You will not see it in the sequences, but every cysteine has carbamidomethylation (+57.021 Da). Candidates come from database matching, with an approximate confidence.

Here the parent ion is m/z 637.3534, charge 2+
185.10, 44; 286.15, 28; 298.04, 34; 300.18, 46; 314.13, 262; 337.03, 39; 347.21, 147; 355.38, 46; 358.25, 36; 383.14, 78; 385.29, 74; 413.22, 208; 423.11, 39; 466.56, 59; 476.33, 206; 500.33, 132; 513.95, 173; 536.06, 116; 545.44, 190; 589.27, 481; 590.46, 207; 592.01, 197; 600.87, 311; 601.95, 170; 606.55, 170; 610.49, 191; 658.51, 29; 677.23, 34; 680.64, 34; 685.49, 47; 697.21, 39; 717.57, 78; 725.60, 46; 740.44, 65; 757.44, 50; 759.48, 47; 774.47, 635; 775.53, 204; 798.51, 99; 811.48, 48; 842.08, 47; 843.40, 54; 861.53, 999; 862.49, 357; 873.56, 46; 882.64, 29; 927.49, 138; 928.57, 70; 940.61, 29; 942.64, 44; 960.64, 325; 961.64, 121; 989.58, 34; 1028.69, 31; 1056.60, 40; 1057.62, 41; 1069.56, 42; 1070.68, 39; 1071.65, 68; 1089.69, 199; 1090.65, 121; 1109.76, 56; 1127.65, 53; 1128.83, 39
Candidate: LAEVSGQLETVK - 99%
Modified residues: none
Chemical formula: C55H96N14O20
Monoisotopic mass: 1272.6925 Da
Precursor error: -0.2 ppm
Explained intensity: 71%
Cleavages seen: 10 of 11
Precursor neutral mass: 1272.692 Da
Order taken from the database: L1-A2
Fragment annotation: 347.21 = y3; 476.33 = y4; 589.27 = y5; 717.57 = y6; 774.47 = y7; 861.53 = y8; 960.64 = y9; 1089.69 = y10; 545.44 = y10^2+; 185.10 = b2; 314.13 = b3; 413.22 = b4; 500.33 = b5; 685.49 = b7; 798.51 = b8; 927.49 = b9; 1028.69 = b10; 1127.65 = b11; 757.44 = y7-17; 843.40 = y8-18; 942.64 = y9-18; 1071.65 = y10-18; 1109.76 = b11-18; 286.15 = a3; 385.29 = a4; 590.46 = y5 iso1; 775.53 = y7 iso1; 862.49 = y8 iso1; 928.57 = b9 iso1; 961.64 = y9 iso1; 1090.65 = y10 iso1; 1128.83 = b11 iso1

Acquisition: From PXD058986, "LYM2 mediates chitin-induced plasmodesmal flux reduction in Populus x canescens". In terms of species, the sample is from Populus tremula x Populus alba. Proteins were digested with trypsin. The instrument in this experiment was LTQ Orbitrap Velos. Expect fragment mass errors of up to 0.5 m/z.